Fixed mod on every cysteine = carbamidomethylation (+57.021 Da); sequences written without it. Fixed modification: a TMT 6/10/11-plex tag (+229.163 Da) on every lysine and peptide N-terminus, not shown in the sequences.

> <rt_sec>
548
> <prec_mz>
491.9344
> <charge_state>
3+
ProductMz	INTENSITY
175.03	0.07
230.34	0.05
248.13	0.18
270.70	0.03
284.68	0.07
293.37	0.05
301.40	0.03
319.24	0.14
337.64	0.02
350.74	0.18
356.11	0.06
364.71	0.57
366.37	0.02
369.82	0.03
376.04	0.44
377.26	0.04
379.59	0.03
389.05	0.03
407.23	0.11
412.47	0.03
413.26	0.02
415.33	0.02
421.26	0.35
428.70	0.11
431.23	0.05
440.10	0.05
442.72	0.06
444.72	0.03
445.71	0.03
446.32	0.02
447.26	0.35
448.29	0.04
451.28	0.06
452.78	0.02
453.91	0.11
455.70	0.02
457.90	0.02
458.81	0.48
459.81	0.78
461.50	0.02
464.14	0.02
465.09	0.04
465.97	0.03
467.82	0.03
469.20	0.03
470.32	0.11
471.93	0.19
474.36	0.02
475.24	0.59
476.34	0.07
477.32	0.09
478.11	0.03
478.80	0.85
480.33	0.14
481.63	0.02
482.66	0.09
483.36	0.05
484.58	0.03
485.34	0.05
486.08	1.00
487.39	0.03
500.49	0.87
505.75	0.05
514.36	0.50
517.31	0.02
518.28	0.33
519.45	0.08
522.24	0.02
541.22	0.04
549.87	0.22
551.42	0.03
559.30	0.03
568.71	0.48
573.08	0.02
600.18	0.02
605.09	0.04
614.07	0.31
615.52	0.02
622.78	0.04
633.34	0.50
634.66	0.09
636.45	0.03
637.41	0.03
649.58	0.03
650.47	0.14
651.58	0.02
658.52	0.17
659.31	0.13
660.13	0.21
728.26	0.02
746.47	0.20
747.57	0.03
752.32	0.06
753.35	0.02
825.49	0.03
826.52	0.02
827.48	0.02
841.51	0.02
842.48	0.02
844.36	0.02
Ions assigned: 376.04 y1 +K; 447.26 y2 +A; 518.28 y3 +A; 633.34 y4 +D; 746.47 y5 +L; 453.91 y6^2 +C; 431.23 b2 +SN; 728.26 b4 +HC; 364.71 b4^2; 421.26 b5^2 +L; 478.80 b6^2 +D; 514.36 b7^2 +A; 549.87 b8^2 +A; 486.08 precursor-18^3; 448.29 y2 iso1; 519.45 y3 iso1; 747.57 y5 iso1
Top candidate: SNHCLDAAK (0.99)
Monoisotopic mass: 1472.7811 Da; Error: +0.2 ppm; Bonds covered: 7 of 8; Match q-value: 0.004; Residues whose order the peaks leave open: S1-N2

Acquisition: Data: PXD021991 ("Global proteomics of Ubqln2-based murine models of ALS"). Organisms in this study: Homo sapiens and Mus musculus. Protease used: trypsin. Note that fragmentation was by CID. The fragment scans are low resolution (about ±0.5 m/z).